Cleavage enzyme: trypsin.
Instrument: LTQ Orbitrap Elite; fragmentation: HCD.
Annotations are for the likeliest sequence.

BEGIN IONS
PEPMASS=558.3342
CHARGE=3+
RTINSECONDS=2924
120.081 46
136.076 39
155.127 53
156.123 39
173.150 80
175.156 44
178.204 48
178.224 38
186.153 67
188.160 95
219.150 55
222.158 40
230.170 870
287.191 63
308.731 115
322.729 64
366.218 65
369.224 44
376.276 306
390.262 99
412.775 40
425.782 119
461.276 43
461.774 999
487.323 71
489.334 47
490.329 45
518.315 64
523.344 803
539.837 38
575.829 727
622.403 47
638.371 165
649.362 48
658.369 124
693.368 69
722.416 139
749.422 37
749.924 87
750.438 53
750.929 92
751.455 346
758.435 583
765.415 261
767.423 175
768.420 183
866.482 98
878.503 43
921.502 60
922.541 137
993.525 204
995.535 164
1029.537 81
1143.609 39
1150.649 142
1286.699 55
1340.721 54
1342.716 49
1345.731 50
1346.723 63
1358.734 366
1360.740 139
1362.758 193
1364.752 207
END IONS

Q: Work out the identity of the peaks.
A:
120.081 → imm. F
136.076 → imm. Y
230.170 → cleaved tag
287.191 → b1
322.729 → b2^2
376.276 → y1
461.774 → b4^2
518.315 → b5^2
523.344 → y2
575.829 → b6^2
638.371 → y3
649.362 → b7^2
751.455 → y4
866.482 → y5
922.541 → b4
1029.537 → y6
1150.649 → b6

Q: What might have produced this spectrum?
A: (tmt)-GK(tmt)YDLDFK(tmt) - 99%

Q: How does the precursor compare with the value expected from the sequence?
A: A theoretical m/z of 558.3341 puts the error at +0.2 ppm.

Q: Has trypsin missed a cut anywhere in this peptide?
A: Uncut after K2; total 1.

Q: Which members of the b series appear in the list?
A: b1, b2, b4, b5, b6 and b7.